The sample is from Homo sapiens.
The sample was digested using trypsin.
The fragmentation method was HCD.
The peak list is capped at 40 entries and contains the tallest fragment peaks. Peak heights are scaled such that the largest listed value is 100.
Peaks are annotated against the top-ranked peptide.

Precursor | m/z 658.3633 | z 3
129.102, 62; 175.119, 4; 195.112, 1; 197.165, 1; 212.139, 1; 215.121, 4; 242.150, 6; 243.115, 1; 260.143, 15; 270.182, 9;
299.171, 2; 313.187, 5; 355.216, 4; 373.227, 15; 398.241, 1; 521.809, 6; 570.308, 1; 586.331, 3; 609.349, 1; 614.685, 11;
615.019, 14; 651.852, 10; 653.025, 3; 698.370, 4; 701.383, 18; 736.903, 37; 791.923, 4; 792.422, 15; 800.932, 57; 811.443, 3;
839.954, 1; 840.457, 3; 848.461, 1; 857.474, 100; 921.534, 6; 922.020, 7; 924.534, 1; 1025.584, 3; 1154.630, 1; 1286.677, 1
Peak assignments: 175.12 = y1; 521.81 = y8++; 586.33 = y9++; 651.85 = y10++; 701.38 = y11++; 736.90 = y12++; 800.93 = y13++; 857.47 = y14++; 614.69 = y15+++; 260.14 = b2; 373.23 = b3; 570.31 = y4-NH3; 698.37 = y5-NH3; 924.53 = y7-NH3; 1025.58 = y8-NH3; 1154.63 = y9-NH3; 791.92 = y13-H2O++; 792.42 = y13-NH3++; 243.12 = b2-NH3; 355.22 = b3-H2O; 242.15 = internal LQ; 299.17 = internal QAV; 313.19 = internal LQA; 615.02 = y15+++ isotope
First choice: MKLQAVMETLLQRQQR
Chance of being right: 0.99
Molecular formula: C83H149N27O24S2; Calculated mass: 1972.0710 Da; Precursor error: -1.5 ppm; Explained intensity: 76%; Organism: Homo sapiens